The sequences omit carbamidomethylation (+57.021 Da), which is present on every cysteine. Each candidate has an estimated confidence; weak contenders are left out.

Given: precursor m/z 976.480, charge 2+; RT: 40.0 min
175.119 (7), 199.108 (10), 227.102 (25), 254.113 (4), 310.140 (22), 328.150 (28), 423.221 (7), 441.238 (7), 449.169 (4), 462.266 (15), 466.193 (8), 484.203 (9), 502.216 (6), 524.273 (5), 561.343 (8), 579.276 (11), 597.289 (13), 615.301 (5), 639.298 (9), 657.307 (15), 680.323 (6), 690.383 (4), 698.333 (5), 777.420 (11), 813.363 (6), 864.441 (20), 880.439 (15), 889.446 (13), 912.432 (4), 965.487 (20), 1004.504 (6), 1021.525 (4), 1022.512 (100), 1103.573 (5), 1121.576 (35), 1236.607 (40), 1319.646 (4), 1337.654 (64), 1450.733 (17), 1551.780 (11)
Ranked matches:
1. SSPETLTDVGTSSQ[Deamidated]VSSLR, firm, 99%
Calculated mass: 1950.9382 Da
Bond coverage: 14 of 18
Source protein: Protein FAM221A (FAM221A, A4D161)
Fragment matches: 175.119 -> y1, 199.108 -> internal PE-CO, 227.102 -> internal PE, 254.113 -> b3-H2O, 310.140 -> internal PET-H2O, 328.150 -> internal PET, 441.238 -> internal PETL, 462.266 -> y4, 484.203 -> b5-H2O, 502.216 -> b5, 561.343 -> y5, 597.289 -> b6-H2O, 615.301 -> b6, 657.307 -> internal PETLTD, 690.383 -> y6, 698.333 -> b7-H2O, 777.420 -> y7, 813.363 -> b8-H2O, 864.441 -> y8, 880.439 -> y17-H2O 2+, 889.446 -> y17 2+, 912.432 -> b9-H2O, 965.487 -> y9, 1004.504 -> y10-H2O, 1022.512 -> y10, 1103.573 -> y11-H2O, 1121.576 -> y11, 1236.607 -> y12, 1319.646 -> y13-H2O, 1337.654 -> y13, 1450.733 -> y14, 1551.780 -> y15

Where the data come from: Species sampled: Homo sapiens. Fragmented using HCD.